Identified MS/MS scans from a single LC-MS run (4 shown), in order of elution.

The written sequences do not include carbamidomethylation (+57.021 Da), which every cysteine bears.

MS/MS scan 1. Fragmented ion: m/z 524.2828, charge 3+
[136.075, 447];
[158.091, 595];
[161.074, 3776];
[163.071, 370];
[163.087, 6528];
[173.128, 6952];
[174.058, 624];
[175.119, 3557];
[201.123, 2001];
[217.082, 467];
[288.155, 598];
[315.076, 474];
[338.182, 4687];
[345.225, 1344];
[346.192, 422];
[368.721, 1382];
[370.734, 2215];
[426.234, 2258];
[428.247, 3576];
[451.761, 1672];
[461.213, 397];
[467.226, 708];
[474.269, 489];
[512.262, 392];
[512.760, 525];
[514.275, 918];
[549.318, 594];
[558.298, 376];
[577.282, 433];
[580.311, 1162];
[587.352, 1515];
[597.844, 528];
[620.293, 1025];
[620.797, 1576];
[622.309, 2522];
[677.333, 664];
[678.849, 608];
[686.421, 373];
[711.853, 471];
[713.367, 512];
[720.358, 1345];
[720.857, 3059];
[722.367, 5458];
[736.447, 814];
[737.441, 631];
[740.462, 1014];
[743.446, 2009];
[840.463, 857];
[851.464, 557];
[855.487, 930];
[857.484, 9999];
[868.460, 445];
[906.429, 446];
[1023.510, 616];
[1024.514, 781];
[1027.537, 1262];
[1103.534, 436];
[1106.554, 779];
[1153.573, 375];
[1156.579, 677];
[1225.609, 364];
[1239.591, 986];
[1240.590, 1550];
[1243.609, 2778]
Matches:
* TILKYMTDGM[Oxidation]LLR, highly likely
Ion assignments:
[136.075, 447] "imm(Y)";
[158.091, 595] "y1-NH3";
[161.074, 3776] "?";
[163.071, 370] "?";
[163.087, 6528] "?";
[173.128, 6952] "?";
[174.058, 624] "?";
[175.119, 3557] "y1";
[201.123, 2001] "?";
[217.082, 467] "?";
[288.155, 598] "?";
[315.076, 474] "?";
[338.182, 4687] "?";
[345.225, 1344] "?";
[346.192, 422] "?";
[368.721, 1382] "?";
[370.734, 2215] "?";
[426.234, 2258] "b7^2";
[428.247, 3576] "?";
[451.761, 1672] "?";
[461.213, 397] "?";
[467.226, 708] "?";
[474.269, 489] "?";
[512.262, 392] "b9^2";
[512.760, 525] "?";
[514.275, 918] "?";
[549.318, 594] "?";
[558.298, 376] "?";
[577.282, 433] "?";
[580.311, 1162] "?";
[587.352, 1515] "?";
[597.844, 528] "?";
[620.293, 1025] "?";
[620.797, 1576] "?";
[622.309, 2522] "y10^2";
[677.333, 664] "?";
[678.849, 608] "y11^2";
[686.421, 373] "?";
[711.853, 471] "?";
[713.367, 512] "?";
[720.358, 1345] "y6";
[720.857, 3059] "?";
[722.367, 5458] "?";
[736.447, 814] "?";
[737.441, 631] "?";
[740.462, 1014] "?";
[743.446, 2009] "?";
[840.463, 857] "?";
[851.464, 557] "b7";
[855.487, 930] "?";
[857.484, 9999] "?";
[868.460, 445] "?";
[906.429, 446] "?";
[1023.510, 616] "b9";
[1024.514, 781] "b9 M+1";
[1027.537, 1262] "?";
[1103.534, 436] "?";
[1106.554, 779] "b10-CH4SO";
[1153.573, 375] "?";
[1156.579, 677] "?";
[1225.609, 364] "y10-H2O";
[1239.591, 986] "?";
[1240.590, 1550] "?";
[1243.609, 2778] "y10"

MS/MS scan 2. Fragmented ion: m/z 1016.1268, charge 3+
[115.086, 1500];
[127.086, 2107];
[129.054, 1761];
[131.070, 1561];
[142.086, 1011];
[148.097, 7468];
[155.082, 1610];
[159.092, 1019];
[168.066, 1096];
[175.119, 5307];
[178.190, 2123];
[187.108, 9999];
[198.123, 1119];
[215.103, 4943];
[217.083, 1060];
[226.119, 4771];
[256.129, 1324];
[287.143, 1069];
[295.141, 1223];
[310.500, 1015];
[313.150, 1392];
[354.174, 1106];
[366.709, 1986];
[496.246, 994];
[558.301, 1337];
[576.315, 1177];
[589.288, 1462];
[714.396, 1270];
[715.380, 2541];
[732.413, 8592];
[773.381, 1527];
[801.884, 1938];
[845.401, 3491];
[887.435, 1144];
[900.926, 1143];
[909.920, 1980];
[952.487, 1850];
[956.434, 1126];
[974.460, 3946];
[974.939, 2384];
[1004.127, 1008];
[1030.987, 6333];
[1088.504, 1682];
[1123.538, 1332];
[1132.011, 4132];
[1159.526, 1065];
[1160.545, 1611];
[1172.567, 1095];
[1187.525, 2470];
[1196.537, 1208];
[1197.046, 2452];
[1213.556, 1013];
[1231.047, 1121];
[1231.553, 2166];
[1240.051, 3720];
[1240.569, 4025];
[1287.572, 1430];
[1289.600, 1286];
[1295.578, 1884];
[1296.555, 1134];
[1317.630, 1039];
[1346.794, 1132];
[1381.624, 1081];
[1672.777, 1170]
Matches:
* DVAGPQSESDLEESGPAAEWSGDGSGSLRR, almost certain
Ion assignments:
[115.086, 1500] "?";
[127.086, 2107] "int GP-CO";
[129.054, 1761] "?";
[131.070, 1561] "?";
[142.086, 1011] "?";
[148.097, 7468] "?";
[155.082, 1610] "int GP";
[159.092, 1019] "imm(W)";
[168.066, 1096] "?";
[175.119, 5307] "y1";
[178.190, 2123] "?";
[187.108, 9999] "a2";
[198.123, 1119] "int PQ-CO";
[215.103, 4943] "b2";
[217.083, 1060] "int SE";
[226.119, 4771] "int PQ";
[256.129, 1324] "?";
[287.143, 1069] "?";
[295.141, 1223] "int PQS-H2O";
[310.500, 1015] "?";
[313.150, 1392] "int PQS";
[354.174, 1106] "int AGPQ";
[366.709, 1986] "y7^2";
[496.246, 994] "y10^2";
[558.301, 1337] "?";
[576.315, 1177] "?";
[589.288, 1462] "y11^2";
[714.396, 1270] "y7-H2O";
[715.380, 2541] "y7-NH3";
[732.413, 8592] "y7";
[773.381, 1527] "y15^2";
[801.884, 1938] "y16^2";
[845.401, 3491] "y17^2";
[887.435, 1144] "y9-NH3";
[900.926, 1143] "y18-H2O^2";
[909.920, 1980] "y18^2";
[952.487, 1850] "?";
[956.434, 1126] "?";
[974.460, 3946] "?";
[974.939, 2384] "?";
[1004.127, 1008] "?";
[1030.987, 6333] "y20^2";
[1088.504, 1682] "y21^2";
[1123.538, 1332] "?";
[1132.011, 4132] "y22^2";
[1159.526, 1065] "?";
[1160.545, 1611] "y11-NH3";
[1172.567, 1095] "?";
[1187.525, 2470] "y23-H2O^2";
[1196.537, 1208] "y23^2";
[1197.046, 2452] "y23^2 M+1";
[1213.556, 1013] "?";
[1231.047, 1121] "y24-H2O^2";
[1231.553, 2166] "y24-NH3^2";
[1240.051, 3720] "y24^2";
[1240.569, 4025] "?";
[1287.572, 1430] "?";
[1289.600, 1286] "y12-NH3";
[1295.578, 1884] "y25-NH3^2";
[1296.555, 1134] "?";
[1317.630, 1039] "?";
[1346.794, 1132] "?";
[1381.624, 1081] "?";
[1672.777, 1170] "y17-NH3"

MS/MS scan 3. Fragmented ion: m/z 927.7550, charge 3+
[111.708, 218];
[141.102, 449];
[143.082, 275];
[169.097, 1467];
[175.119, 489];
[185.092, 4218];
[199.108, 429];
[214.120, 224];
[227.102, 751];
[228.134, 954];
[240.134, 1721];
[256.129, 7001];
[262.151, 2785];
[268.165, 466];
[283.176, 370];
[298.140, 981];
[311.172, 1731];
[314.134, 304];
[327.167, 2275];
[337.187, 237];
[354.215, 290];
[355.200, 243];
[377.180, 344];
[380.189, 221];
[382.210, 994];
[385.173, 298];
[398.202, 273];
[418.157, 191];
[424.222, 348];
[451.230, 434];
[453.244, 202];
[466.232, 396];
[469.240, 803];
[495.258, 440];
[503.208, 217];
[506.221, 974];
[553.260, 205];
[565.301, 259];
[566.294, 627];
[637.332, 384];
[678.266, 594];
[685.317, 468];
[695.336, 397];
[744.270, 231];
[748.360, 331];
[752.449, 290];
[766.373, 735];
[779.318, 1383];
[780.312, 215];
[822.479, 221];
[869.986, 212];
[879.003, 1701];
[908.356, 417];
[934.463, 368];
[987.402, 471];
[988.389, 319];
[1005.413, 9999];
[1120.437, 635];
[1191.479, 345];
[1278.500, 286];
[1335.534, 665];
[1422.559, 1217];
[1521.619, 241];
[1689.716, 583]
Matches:
* [Acetyl]-AAAAPAAAASPEAPAVSGSADPETGDEDSR, almost certain
Ion assignments:
[111.708, 218] "?";
[141.102, 449] "int AP-CO";
[143.082, 275] "int AA";
[169.097, 1467] "int AP";
[175.119, 489] "y1";
[185.092, 4218] "b2";
[199.108, 429] "int PE-CO";
[214.120, 224] "int AAA";
[227.102, 751] "int PE";
[228.134, 954] "a3";
[240.134, 1721] "int AAP";
[256.129, 7001] "b3";
[262.151, 2785] "y2";
[268.165, 466] "int PAV";
[283.176, 370] "?";
[298.140, 981] "int PEA";
[311.172, 1731] "int AAAP";
[314.134, 304] "int SPE";
[327.167, 2275] "b4";
[337.187, 237] "?";
[354.215, 290] "?";
[355.200, 243] "int PAVS";
[377.180, 344] "y3";
[380.189, 221] "?";
[382.210, 994] "int PAAAA";
[385.173, 298] "int ASPE";
[398.202, 273] "?";
[418.157, 191] "?";
[424.222, 348] "b5";
[451.230, 434] "?";
[453.244, 202] "?";
[466.232, 396] "int PEAPA";
[469.240, 803] "int PAAAAS";
[495.258, 440] "b6";
[503.208, 217] "y9^2";
[506.221, 974] "y4";
[553.260, 205] "?";
[565.301, 259] "int PEAPAV";
[566.294, 627] "b7";
[637.332, 384] "b8";
[678.266, 594] "y6";
[685.317, 468] "?";
[695.336, 397] "?";
[744.270, 231] "?";
[748.360, 331] "?";
[752.449, 290] "?";
[766.373, 735] "?";
[779.318, 1383] "y7";
[780.312, 215] "?";
[822.479, 221] "?";
[869.986, 212] "?";
[879.003, 1701] "?";
[908.356, 417] "y8";
[934.463, 368] "?";
[987.402, 471] "y9-H2O";
[988.389, 319] "y9-NH3";
[1005.413, 9999] "y9";
[1120.437, 635] "y10";
[1191.479, 345] "y11";
[1278.500, 286] "y12";
[1335.534, 665] "y13";
[1422.559, 1217] "y14";
[1521.619, 241] "y15";
[1689.716, 583] "y17"

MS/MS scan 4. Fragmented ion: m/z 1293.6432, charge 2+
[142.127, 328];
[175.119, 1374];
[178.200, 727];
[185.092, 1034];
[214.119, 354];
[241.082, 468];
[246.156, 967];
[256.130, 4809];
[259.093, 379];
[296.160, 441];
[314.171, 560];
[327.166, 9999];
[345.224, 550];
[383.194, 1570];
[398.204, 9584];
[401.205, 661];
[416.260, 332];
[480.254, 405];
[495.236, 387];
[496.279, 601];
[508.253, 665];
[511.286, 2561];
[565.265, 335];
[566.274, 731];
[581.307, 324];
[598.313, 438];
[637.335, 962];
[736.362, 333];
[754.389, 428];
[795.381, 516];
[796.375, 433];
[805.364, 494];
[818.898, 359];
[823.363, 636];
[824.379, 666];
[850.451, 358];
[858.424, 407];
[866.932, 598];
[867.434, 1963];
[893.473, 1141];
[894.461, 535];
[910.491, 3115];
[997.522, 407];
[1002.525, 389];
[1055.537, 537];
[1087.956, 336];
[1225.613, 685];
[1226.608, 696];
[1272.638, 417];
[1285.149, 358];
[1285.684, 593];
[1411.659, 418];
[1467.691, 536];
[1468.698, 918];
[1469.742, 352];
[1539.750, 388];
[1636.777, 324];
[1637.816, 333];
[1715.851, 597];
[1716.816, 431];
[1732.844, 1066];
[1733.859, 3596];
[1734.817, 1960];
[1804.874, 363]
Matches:
* [Acetyl]-AAAAALSGAGAPPAGGGAGGGGSPPGGWAVAR, highly likely
Ion assignments:
[142.127, 328] "?";
[175.119, 1374] "y1";
[178.200, 727] "?";
[185.092, 1034] "b2";
[214.119, 354] "int AAA";
[241.082, 468] "?";
[246.156, 967] "y2";
[256.130, 4809] "b3";
[259.093, 379] "?";
[296.160, 441] "?";
[314.171, 560] "?";
[327.166, 9999] "b4";
[345.224, 550] "y3";
[383.194, 1570] "?";
[398.204, 9584] "b5";
[401.205, 661] "?";
[416.260, 332] "y4";
[480.254, 405] "?";
[495.236, 387] "int PPGGW";
[496.279, 601] "?";
[508.253, 665] "?";
[511.286, 2561] "b6";
[565.265, 335] "?";
[566.274, 731] "int PPGGWA";
[581.307, 324] "?";
[598.313, 438] "b7";
[637.335, 962] "b8-H2O";
[736.362, 333] "?";
[754.389, 428] "?";
[795.381, 516] "?";
[796.375, 433] "?";
[805.364, 494] "?";
[818.898, 359] "?";
[823.363, 636] "?";
[824.379, 666] "?";
[850.451, 358] "?";
[858.424, 407] "y21-NH3^2";
[866.932, 598] "y21^2";
[867.434, 1963] "?";
[893.473, 1141] "y9-NH3";
[894.461, 535] "?";
[910.491, 3115] "y9";
[997.522, 407] "y10";
[1002.525, 389] "?";
[1055.537, 537] "?";
[1087.956, 336] "?";
[1225.613, 685] "y14";
[1226.608, 696] "y14 M+1";
[1272.638, 417] "b17-H2O";
[1285.149, 358] "?";
[1285.684, 593] "?";
[1411.659, 418] "?";
[1467.691, 536] "y18";
[1468.698, 918] "y18 M+1";
[1469.742, 352] "?";
[1539.750, 388] "?";
[1636.777, 324] "?";
[1637.816, 333] "?";
[1715.851, 597] "?";
[1716.816, 431] "?";
[1732.844, 1066] "y21";
[1733.859, 3596] "?";
[1734.817, 1960] "?";
[1804.874, 363] "?"

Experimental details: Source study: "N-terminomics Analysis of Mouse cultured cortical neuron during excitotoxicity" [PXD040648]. The sample originates from Mus musculus. The study asks which neuronal proteins are proteolytically processed during glutamate-induced excitotoxicity, using N-terminomics (TAILS) on cultured mouse cortical neurons. Untreated neurons and neurons treated with 100 µM glutamate, with or without 20 µM calpeptin, for 30 or 240 min were differentially dimethyl-labelled and combined 1:1, in three biological replicates. These runs appear to be fractions of a calpeptin plus glutamate, 240 min, replicate 3 mix. The sample: strain: C57BL/6; material: primary cortical neurons (embryonic, 7 days in vitro); medium: neurobasal medium with B27; extract: N-terminal peptide enrichment (TAILS); fraction: fraction 1. Proteolytic enzyme: trypsin. Tandem mass spectra were obtained on LTQ Orbitrap by means of HCD fragmentation.